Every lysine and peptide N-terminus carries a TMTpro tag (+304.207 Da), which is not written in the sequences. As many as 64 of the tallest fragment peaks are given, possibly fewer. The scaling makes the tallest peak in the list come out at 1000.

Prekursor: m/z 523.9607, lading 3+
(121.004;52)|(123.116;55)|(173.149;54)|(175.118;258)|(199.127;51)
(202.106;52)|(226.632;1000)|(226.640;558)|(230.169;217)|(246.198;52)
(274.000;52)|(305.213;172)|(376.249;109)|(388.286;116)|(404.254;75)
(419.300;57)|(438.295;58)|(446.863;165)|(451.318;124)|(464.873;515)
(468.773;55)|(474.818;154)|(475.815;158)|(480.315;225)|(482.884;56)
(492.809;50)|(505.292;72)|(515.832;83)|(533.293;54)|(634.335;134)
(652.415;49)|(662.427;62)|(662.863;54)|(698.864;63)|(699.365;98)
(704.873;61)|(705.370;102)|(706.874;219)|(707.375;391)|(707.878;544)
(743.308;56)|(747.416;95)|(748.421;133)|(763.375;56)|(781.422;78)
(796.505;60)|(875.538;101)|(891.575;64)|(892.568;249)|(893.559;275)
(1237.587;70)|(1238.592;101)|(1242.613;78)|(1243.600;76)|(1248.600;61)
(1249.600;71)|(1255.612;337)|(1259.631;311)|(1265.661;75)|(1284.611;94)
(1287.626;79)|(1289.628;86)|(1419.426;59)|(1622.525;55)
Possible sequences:
  AEEEEKAR (90%)
Mods: only the fixed ones
Elemental formula: C54[13C]14H114N14[15N]4O23
Calculated monoisotopic mass: 1568.8655 Da
Precursor mass error: -3.3 ppm
Cleavages seen: 6 of 7
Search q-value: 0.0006
Observed mass: 1568.860 Da
Stretches of unproven order: E5-K6
Fragment ions: 175.118 -> y1 | 305.213 -> whole tag | 376.249 -> b1 | 404.254 -> y4²⁺ | 468.773 -> y5²⁺ | 505.292 -> b2 | 533.293 -> y6²⁺ | 634.335 -> b3 | 662.863 -> b6²⁺ | 763.375 -> b4

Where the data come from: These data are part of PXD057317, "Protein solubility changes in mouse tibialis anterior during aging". The sample was prepared from Mus musculus. The sample: material: tibialis anterior muscle; fraction: 30. Protein cleavage by trypsin. Mass spectrometer: Orbitrap Exploris 480. Fragmentation method: HCD.